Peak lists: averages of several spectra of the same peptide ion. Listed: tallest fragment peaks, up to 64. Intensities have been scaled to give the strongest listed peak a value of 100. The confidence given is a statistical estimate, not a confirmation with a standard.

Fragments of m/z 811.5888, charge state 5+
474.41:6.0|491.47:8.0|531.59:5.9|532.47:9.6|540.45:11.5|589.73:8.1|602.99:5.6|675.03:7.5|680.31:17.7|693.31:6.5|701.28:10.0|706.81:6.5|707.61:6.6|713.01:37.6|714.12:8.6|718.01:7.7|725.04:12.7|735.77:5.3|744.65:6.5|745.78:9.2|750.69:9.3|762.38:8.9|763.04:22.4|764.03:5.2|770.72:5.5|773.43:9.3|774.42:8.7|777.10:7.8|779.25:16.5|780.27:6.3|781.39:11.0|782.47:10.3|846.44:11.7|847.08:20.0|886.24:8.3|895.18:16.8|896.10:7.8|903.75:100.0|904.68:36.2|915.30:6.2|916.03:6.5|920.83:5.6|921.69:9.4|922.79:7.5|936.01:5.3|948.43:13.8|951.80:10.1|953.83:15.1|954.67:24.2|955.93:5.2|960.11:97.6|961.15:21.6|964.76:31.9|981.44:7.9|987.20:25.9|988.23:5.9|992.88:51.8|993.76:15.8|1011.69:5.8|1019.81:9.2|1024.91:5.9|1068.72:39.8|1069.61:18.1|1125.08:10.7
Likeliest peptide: S(+79.97)ISNNKQNLVDNEKNNNEINNENNNIFTLEDLKK (45%); else SIS(+79.97)NNKQNLVDNEKNNNEINNENNNIFTLEDLKK (45%)
Ions assigned (top candidate): y(15)(2+) at 903.75; y(25)(3+) at 992.88; b(18)(2+) at 1068.72; b(18)(3+) at 713.01; b(8)-H2O at 948.43; y(12)(2+) at 725.04; y(7) at 846.44; b(9)(2+) at 540.45; b(19)(2+) at 1125.08; b(19)(3+) at 750.69; b(18)-H3PO4(2+) at 1019.81; b(10)(2+) at 589.73; b(9)-H3PO4(2+) at 491.47; b(9)-H3PO4 at 981.44

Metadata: Sample species: Plasmodium falciparum. Precursors were fragmented using CID. MS2 resolution: low (0.5 m/z tolerance).